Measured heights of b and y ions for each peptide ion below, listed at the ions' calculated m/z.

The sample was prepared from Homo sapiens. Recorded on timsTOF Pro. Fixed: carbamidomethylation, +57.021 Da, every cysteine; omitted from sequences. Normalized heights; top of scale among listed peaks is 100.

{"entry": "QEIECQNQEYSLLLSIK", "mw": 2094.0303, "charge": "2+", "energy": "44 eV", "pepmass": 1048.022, "mz_array": [460.313, 371.193, 347.229, 573.397, 773.513, 936.576, 1193.678, 500.235, 660.266, 686.481, 258.108, 260.197, 1307.721, 1322.532, 1065.619, 1159.468, 1435.779, 902.367, 1030.426, 1522.648, 788.324], "intensity_array": [100, 92, 71, 59, 57, 50, 49, 48, 48, 47, 46, 38, 36, 34, 31, 29, 17, 17, 17, 15, 8], "assignment": ["y4+", "b3+", "y3+", "y5+", "y7+", "y8+", "y10+", "b4+", "b5+", "y6+", "b2+", "y2+", "y11+", "b10+", "y9+", "b9+", "y12+", "b7+", "b8+", "b12+", "b6+"]}

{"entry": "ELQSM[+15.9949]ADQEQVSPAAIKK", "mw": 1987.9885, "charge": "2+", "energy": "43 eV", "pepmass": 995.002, "mz_array": [458.225, 605.260, 243.134, 714.451, 275.208, 530.366, 627.419, 388.292, 371.193, 676.297, 813.519, 1384.743, 941.578, 1070.620, 459.329, 1313.706, 791.324, 1362.584, 1048.425, 1275.552, 1176.484], "intensity_array": [100, 97, 86, 83, 80, 60, 57, 54, 46, 45, 45, 41, 40, 39, 38, 24, 23, 23, 12, 12, 11], "assignment": ["b4+", "b5+", "b2+", "y7+", "y2+", "y5+", "y6+", "y3+", "b3+", "b6+", "y8+", "y13+", "y9+", "y10+", "y4+", "y12+", "b7+", "b12+", "b9+", "b11+", "b10+"]}

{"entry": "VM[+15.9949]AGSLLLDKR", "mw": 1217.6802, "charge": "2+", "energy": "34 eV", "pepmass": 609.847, "mz_array": [901.547, 303.214, 972.584, 844.525, 531.325, 418.241, 644.409, 757.493, 247.111, 318.148, 916.481, 375.170, 462.202, 688.370, 801.454, 1119.619], "intensity_array": [100, 69, 57, 46, 45, 32, 31, 23, 23, 22, 21, 20, 17, 16, 13, 11], "assignment": ["y8+", "y2+", "y9+", "y7+", "y4+", "y3+", "y5+", "y6+", "b2+", "b3+", "b9+", "b4+", "b5+", "b7+", "b8+", "y10+"]}

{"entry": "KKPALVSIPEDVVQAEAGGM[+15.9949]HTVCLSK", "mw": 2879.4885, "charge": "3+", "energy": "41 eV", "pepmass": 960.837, "mz_array": [724.472, 1367.699, 425.287, 1376.704, 788.459, 257.197, 752.848, 688.911, 837.556, 1187.625, 588.779, 888.499, 852.980, 1022.477, 707.376, 553.260, 991.470, 637.440, 538.371, 909.430, 1172.070, 844.435, 1176.550, 507.260, 606.328, 639.377, 1079.019, 1312.657, 1122.535, 1305.593], "intensity_array": [100, 78, 73, 72, 65, 63, 62, 55, 54, 50, 50, 49, 43, 41, 40, 38, 37, 35, 34, 33, 33, 33, 32, 24, 21, 21, 20, 19, 18, 8], "assignment": ["b7+", "b26++", "b4+", "y26++", "b15++", "b2+", "y14++", "b13++", "b8+", "b23++", "y11++", "b17++", "b16++", "y19++", "y6+", "y10++", "y8+", "b6+", "b5+", "y17++", "y22++", "y7+", "y11+", "y4+", "y5+", "b12++", "y20++", "y25++", "y21++", "y12+"]}

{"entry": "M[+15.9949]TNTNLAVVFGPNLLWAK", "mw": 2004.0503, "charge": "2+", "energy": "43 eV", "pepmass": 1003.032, "mz_array": [404.229, 464.181, 1045.583, 363.133, 218.150, 762.345, 691.308, 960.482, 1243.720, 898.515, 517.313, 249.090, 841.493, 630.397, 1541.884, 1642.932, 1144.651, 861.413, 1314.757, 1107.550, 578.224, 1164.572], "intensity_array": [100, 84, 71, 65, 64, 62, 55, 53, 52, 51, 43, 42, 42, 34, 29, 27, 26, 20, 19, 12, 8, 8], "assignment": ["y3+", "b4+", "y9+", "b3+", "y2+", "b7+", "b6+", "b9+", "y11+", "y8+", "y4+", "b2+", "y7+", "y5+", "y14+", "y15+", "y10+", "b8+", "y12+", "b10+", "b5+", "b11+"]}